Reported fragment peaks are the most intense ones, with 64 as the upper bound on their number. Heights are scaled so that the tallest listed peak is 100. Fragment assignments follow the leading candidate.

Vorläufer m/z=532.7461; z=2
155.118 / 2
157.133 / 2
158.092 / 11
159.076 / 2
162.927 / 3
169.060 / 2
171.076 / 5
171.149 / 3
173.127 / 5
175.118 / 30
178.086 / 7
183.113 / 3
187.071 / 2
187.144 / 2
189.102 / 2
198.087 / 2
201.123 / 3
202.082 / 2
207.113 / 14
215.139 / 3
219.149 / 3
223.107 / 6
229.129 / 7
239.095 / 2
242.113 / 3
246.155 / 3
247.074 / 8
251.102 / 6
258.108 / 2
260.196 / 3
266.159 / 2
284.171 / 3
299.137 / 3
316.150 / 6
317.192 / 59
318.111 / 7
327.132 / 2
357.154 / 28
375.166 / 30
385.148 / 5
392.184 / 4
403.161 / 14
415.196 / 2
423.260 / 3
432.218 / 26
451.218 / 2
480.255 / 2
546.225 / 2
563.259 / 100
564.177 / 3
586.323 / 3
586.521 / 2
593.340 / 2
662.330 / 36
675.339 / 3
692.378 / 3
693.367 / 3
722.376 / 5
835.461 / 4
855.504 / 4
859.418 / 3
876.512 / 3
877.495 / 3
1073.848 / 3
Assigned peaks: y5+ at 563.259, y3+ at 317.192, y6+ at 662.330, y1+ at 175.118, a4+ at 375.166, y4+ at 432.218, b4+ at 403.161, y1-NH3+ at 158.092, int(MD) at 247.074, y2-NH3+ at 229.129, int(MDA) at 318.111, b4-H2O+ at 385.148, y2+ at 246.155, int(DA) at 187.071, y4-NH3+ at 415.196, int(DAA) at 258.108, b2+ at 169.060, int(DA-CO) at 159.076
Candidate: [-17.0265]-QGSFVMDAAR (0.99)
PTMs: cyclisation to pyroglutamate on the N-terminus | Calculated monoisotopic mass: 1063.4757 Da | Matched intensity: 66% | Cleavages seen: 7 of 9 | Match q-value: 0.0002 | Observed mass: 1063.478 Da | Stretches of unproven order: Q1-G2, S3-F4

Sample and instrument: The study asks how the proteome of the anoxia-tolerant crucian carp responds to anoxia and reoxygenation. Brain, heart and liver from fish kept in normoxia, five days of anoxia, or five days of anoxia plus one day of reoxygenation (six fish per group) were analysed by label-free proteomics. Conditions of this sample: organism: Carassius carassius. Protein cleavage by trypsin. Mass spectrometer: Q Exactive.